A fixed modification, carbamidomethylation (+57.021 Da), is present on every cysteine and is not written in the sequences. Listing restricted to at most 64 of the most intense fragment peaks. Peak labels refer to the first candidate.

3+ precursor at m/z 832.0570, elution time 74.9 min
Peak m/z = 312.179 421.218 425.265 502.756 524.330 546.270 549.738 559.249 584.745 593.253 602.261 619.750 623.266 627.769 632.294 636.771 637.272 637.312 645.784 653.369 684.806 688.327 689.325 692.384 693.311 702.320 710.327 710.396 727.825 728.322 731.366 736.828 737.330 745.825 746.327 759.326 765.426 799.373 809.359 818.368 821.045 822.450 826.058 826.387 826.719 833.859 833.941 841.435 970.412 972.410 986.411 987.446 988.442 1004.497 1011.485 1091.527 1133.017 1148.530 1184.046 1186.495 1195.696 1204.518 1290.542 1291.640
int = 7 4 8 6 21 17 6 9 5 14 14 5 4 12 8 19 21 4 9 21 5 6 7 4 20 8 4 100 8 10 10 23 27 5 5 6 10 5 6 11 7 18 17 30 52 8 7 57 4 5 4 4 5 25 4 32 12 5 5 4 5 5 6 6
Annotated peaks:
312.179,y_2 +HR
425.265,y_3 +L
524.330,y_4 +V
653.369,y_5 +E
710.396,y_6 +G
841.435,y_7 +M
421.218,y_7++
1004.497,y_8 +Y
502.756,y_8++
1091.527,y_9 +S
546.270,y_9++
1291.640,y_11 +SL
1133.017,y_19++
759.326,b_6
987.446,b_8 +DI
602.261,b_10++ +ES
1290.542,b_11 +S
645.784,b_11++
702.320,b_12++ +L
745.825,b_13++ +S
692.384,y_6-H2O
637.312,y_11-H2O++
970.412,b_8-NH3
549.738,b_9-H2O++
1186.495,b_10-NH3
593.253,b_10-H2O++
636.771,b_11-H2O++
637.272,b_11-NH3++
693.311,b_12-H2O++
736.828,b_13-H2O++
737.330,b_13-NH3++
818.368,b_14-H2O++
826.058,parent-H2O+++
826.387,parent-NH3+++
746.327,b_13++ M+1
826.719,parent-NH3+++ M+1
988.442,b_8 M+1
ID: QTDEERDIESSLSYMGEVLHR
Match confidence: 99%
Mods: none
Molecular formula: C103H164N30O40S
Monoisotopic mass: 2493.1442 Da
Precursor error: +2.0 ppm
Explained intensity: 77%
Backbone bonds with an ion: 13 of 20
Order not shown by the fragments: Q1-T2, D3-R6, D7-I8, E9-S10, H20-R21

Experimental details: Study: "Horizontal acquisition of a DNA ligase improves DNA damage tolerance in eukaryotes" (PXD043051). Species: Adineta vaga. Sample details: material: whole animal soluble protein extract. The peptides result from digestion with trypsin. Acquisition instrument: timsTOF Pro.